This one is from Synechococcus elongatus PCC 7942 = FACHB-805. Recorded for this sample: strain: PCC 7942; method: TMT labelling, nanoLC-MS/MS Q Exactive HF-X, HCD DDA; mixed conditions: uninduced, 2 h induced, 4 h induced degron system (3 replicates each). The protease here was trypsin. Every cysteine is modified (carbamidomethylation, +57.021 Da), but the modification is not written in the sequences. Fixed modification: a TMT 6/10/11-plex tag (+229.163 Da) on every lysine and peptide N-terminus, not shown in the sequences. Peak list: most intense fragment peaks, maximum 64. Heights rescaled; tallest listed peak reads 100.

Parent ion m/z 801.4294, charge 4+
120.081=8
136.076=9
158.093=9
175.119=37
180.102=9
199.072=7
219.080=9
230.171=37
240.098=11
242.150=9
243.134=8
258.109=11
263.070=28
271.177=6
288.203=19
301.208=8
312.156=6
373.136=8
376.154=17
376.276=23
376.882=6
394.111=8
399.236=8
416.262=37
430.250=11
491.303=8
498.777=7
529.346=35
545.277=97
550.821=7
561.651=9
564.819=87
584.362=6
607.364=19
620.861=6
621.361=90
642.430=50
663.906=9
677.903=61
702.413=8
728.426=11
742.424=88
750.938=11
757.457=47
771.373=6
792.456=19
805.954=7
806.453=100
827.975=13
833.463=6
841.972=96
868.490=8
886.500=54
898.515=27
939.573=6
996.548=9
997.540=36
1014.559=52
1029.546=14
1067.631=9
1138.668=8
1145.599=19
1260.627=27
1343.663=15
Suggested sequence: AEDPEKILEQALM[+15.9949]DMQEDLIQLR (prob. 99%)
Mods: oxidation on M13
Calculated monoisotopic mass: 3201.6667 Da
Share of listed intensity explained: 86%
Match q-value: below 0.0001
Protein match: Membrane-associated 30 kD protein-like (Synpcc7942_0794, Q31Q43)
Position in protein: 22-44
Measured neutral mass: 3201.688 Da
Stretches of unproven order: P4-E5
Peak labels:
mz,ion
158.093,y1-NH3
175.119,y1
230.171,tag ion
240.098,EQ-H2O internal
242.150,IQ internal
243.134,LE internal
258.109,EQ internal
263.070,M[+15.9949]D internal
271.177,y2-NH3
288.203,y2
301.208,b1
373.136,QED internal
376.154,LM[+15.9949]D internal
394.111,M[+15.9949]DM internal
399.236,y3-NH3
416.262,y3
430.250,b2
498.777,y8-H2O²⁺
529.346,y4
545.277,b3
564.819,b6²⁺
584.362,PEK internal
621.361,b7²⁺
642.430,y5
677.903,b8²⁺
742.424,b9²⁺
757.457,y6
771.373,b5
806.453,b10²⁺
833.463,b11-NH3²⁺
841.972,b11²⁺
868.490,y7-H2O
886.500,y7
898.515,b12²⁺
939.573,PEKILE internal
996.548,y8-H2O
997.540,y8-NH3
1014.559,y8
1029.546,b14²⁺
1145.599,y9
1260.627,y10
1343.663,y11-CH4SO